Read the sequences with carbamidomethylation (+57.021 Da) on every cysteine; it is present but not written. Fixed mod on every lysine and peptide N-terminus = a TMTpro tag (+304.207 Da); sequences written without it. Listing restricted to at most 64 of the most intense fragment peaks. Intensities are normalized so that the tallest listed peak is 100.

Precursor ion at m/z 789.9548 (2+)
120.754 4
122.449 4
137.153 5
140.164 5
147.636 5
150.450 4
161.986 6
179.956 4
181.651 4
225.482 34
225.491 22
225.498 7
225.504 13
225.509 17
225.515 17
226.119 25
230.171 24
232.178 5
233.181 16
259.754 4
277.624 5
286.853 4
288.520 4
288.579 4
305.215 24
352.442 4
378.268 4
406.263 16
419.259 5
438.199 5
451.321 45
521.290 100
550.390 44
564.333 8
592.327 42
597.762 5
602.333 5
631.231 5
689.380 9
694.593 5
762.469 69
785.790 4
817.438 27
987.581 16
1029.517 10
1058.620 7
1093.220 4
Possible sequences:
  TDAPQPDVK - 99%
PTMs: only the fixed ones
Elemental formula: C57[13C]14H117N13[15N]4O22
Theoretical neutral mass: 1577.8910 Da
Cleavages seen: 7 of 8
Protein match: Calnexin (Canx, P35565)
Residues: 518-526
Species: Rattus norvegicus
Observed mass: 1577.895 Da
Ion assignments:
b2	521.29
y4	762.47
y1	451.32
y2	550.39
b3	592.33
b5	817.44
internal PQ	226.12
cleaved tag	305.22
b1	406.26
y6	987.58
b7	1029.52
b4	689.38
a3	564.33
y7	1058.62
internal PQPD	438.20
a1	378.27

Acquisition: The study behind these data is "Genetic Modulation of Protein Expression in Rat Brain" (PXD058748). The biological material was derived from Rattus norvegicus. Conditions of this sample: material: whole brain. The proteins had been digested by trypsin. Acquisition details: instrument Orbitrap Fusion, fragmentation HCD.